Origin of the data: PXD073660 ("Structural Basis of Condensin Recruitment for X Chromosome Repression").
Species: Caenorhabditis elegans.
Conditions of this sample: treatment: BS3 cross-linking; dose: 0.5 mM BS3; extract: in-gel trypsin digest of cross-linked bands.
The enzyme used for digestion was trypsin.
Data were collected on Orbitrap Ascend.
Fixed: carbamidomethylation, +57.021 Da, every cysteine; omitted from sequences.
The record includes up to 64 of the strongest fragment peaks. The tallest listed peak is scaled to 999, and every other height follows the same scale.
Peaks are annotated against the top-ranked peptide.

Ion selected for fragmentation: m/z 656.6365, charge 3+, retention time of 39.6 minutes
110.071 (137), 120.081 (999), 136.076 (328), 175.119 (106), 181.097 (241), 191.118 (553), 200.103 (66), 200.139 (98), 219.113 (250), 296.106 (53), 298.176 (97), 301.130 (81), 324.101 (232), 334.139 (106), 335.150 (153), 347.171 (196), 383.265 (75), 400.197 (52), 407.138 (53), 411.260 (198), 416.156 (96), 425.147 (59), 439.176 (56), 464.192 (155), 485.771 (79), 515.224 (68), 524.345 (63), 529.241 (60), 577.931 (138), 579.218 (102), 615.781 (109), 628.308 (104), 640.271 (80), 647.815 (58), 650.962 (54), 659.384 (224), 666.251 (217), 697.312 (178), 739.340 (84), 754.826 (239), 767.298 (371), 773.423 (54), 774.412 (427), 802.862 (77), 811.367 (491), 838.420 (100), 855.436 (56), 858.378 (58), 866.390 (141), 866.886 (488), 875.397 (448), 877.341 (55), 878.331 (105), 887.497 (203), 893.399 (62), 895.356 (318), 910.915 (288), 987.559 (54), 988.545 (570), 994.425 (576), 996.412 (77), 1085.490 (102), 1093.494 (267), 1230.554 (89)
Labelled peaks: y_1 = 175.119 | y_2 = 335.150 | y_3 = 464.192 | y_4 = 579.218 | y_5 = 666.251 | y_6 = 767.298 | y_7 = 895.356 | y_8 = 994.425 | y_9 = 1093.494 | y_10 = 1230.554 | y_10++ = 615.781 | y_11++ = 697.312 | y_12++ = 754.826 | y_13++ = 811.367 | y_15++ = 910.915 | b_2 = 219.113 | b_3 = 347.171 | b_7 = 875.397 | y_7-H2O = 877.341 | y_7-NH3 = 878.331 | y_7-H2O++ = 439.176 | y_14-H2O++ = 866.390 | y_14-NH3++ = 866.886 | b_7-NH3 = 858.378 | a_2 = 191.118 | prec-NH3+++ = 650.962 | internal AQ = 200.103 | internal YH = 301.130 | internal YHV = 400.197 | internal DYH = 416.156 | internal DYHV = 515.224 | internal LDYH = 529.241 | Imm-H = 110.071 | Imm-F = 120.081 | Imm-Y = 136.076
Leading candidate: FAQLDYHVVQTSDECR
Conf.: very high
PTMs: only the fixed ones
Elemental formula: C84H126N24O29S
Error: +1.7 ppm
Share of listed intensity explained: 68%
Bond coverage: 15 of 15
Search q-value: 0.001
Source protein: Chromosome condensation protein dpy-27 (dpy-27, P48996)
Species: Caenorhabditis elegans
Cleavage: one end was not made by the enzyme
Stretches of unproven order: none